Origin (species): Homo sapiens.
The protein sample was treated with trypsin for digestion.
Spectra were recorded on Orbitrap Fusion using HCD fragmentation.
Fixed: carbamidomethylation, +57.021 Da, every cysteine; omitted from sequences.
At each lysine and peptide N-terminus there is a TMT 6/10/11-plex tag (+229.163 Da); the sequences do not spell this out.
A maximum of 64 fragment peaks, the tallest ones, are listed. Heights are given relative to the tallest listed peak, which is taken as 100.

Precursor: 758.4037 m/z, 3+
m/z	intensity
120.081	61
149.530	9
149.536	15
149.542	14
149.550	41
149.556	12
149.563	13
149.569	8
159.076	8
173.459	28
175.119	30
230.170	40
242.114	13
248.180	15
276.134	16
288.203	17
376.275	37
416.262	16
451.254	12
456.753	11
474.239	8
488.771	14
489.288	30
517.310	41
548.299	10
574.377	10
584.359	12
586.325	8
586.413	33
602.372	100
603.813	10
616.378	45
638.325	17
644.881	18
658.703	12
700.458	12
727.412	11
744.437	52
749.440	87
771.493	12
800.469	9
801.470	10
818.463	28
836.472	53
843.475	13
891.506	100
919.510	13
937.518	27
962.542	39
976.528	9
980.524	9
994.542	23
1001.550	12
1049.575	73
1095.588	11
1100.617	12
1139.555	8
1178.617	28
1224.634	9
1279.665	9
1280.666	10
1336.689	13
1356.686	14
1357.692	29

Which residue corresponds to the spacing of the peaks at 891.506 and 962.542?
For a gap of 71.036, the match is alanine (A), with residue mass 71.037.

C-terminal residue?
R (arginine).

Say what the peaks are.
175.119: y1 +R, 288.203: y2 +I, 416.262: y3 +Q, 517.310: y4 +T, 616.378: y5 +V, 744.437: y6 +Q, 891.506: y7 +F, 962.542: y8 +A, 1049.575: y9 +S, 1178.617: y10 +E, 1279.665: y11 +T, 1336.689: y12 +G, 489.288: b3 +AST, 602.372: b4 +I, 749.440: b5 +F, 836.472: b6 +S, 937.518: b7 +T, 994.542: b8 +G, 1095.588: b9 +T, 1224.634: b10 +E, 727.412: y6-NH3, 584.359: b4-H2O, 818.463: b6-H2O, 919.510: b7-H2O, 976.528: b8-H2O, 574.377: a4, 159.076: internal TG, 276.134: internal FQ, 120.081: immonium F, 230.170: intact tag, 1280.666: y11 13C

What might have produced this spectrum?
ASTIFSTGTESAFQVTQIR, probability 99%
Probable second peptide in the scan: DLSAGAVSAVQCIANPIK/3 at m/z 758.10, with 376.275: y1, 586.413: y3, 700.458: y4, 771.493: y5, 843.475: b7, 1001.550: b9, 1100.617: b10